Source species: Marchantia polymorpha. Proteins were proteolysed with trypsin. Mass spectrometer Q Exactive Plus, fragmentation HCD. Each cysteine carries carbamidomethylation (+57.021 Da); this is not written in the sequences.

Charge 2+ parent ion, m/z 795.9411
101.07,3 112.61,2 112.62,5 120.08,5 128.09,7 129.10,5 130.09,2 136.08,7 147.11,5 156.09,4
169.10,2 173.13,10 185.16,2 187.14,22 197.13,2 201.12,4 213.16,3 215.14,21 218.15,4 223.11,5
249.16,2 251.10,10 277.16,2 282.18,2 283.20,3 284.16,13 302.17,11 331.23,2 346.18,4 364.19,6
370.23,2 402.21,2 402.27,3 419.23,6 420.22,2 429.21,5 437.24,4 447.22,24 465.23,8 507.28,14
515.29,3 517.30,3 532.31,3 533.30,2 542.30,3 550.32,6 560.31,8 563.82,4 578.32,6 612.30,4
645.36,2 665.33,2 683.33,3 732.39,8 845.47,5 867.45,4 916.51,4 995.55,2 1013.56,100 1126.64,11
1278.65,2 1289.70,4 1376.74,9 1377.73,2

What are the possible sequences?
TLSYLPALSQDALAK
Est. probability: 99%

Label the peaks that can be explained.
y10 (1013.56), b4-H2O (447.22), a2 (187.14), b2 (215.14), y10(2+) (507.28), b3-H2O (284.16), b3 (302.17), y11 (1126.64), internal SY (251.10), y13 (1376.74), b5-H2O (560.31), y7 (732.39), b4 (465.23), Y immonium (136.08), internal LSY (364.19), a5 (550.32), b5 (578.32), y1 (147.11), internal SY-CO (223.11), y8 (845.47), y1-H2O (129.10), a4 (437.24), internal PALSQD (612.30), y2-NH3 (201.12), y2 (218.15), internal LSY-H2O (346.18), y9 (916.51), y11(2+) (563.82), y12 (1289.70), Q immonium (101.07), y5 (517.30), y4 (402.27), internal LPA (282.18), internal PA (169.10), y10-H2O (995.55), y1-NH3 (130.09), y6 (645.36), y3 (331.23), b2-H2O (197.13), internal YL (277.16), internal YL-CO (249.16)

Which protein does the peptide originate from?
Ribulose bisphosphate carboxylase small subunit domain-containing protein (AXG93_136s1100, A0A176W6U3), residues 73 to 87; number of other genes with the same peptide: 3.